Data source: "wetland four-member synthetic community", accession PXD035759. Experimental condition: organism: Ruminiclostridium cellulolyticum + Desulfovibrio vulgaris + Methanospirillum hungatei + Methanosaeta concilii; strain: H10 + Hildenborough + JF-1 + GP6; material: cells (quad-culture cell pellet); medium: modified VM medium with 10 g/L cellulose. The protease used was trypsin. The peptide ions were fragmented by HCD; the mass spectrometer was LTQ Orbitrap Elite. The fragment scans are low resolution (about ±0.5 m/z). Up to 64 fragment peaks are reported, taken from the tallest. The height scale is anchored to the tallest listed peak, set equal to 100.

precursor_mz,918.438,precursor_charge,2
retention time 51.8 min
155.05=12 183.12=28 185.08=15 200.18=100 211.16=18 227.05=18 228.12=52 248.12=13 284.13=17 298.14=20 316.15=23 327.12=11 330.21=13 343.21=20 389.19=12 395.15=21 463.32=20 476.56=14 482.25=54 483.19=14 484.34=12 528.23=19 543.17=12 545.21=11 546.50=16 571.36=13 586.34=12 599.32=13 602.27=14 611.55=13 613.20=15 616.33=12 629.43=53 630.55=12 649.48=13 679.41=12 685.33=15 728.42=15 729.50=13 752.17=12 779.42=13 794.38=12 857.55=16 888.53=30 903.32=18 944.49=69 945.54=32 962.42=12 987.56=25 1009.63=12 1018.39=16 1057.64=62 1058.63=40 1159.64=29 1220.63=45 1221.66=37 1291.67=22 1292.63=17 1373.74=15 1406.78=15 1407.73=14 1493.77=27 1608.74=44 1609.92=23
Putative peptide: NLDSDAYLSEVFSFTK
Certainty: 99%
Modified residues: none
Protein: Xanthine phosphoribosyltransferase (xpt, B8I1G1)
Species: Ruminiclostridium cellulolyticum
Neutral mass: 1834.861 Da
Peak identities:
200.18: a2
211.16: b2-NH3
228.12: b2
248.12: y2
343.21: b3
395.15: y3
482.25: y4
483.19: y4 13C
528.23: b5-NH3
545.21: b5
599.32: b6-NH3
616.33: b6
629.43: y5
630.55: y5 13C
728.42: y6
779.42: b7
857.55: y7
944.49: y8
945.54: y8 13C
962.42: b9-NH3
1057.64: y9
1058.63: y9 13C
1220.63: y10
1221.66: y10 13C
1291.67: y11
1292.63: y11 13C
1406.78: y12
1407.73: y12 13C
1493.77: y13
1608.74: y14
1609.92: y14 13C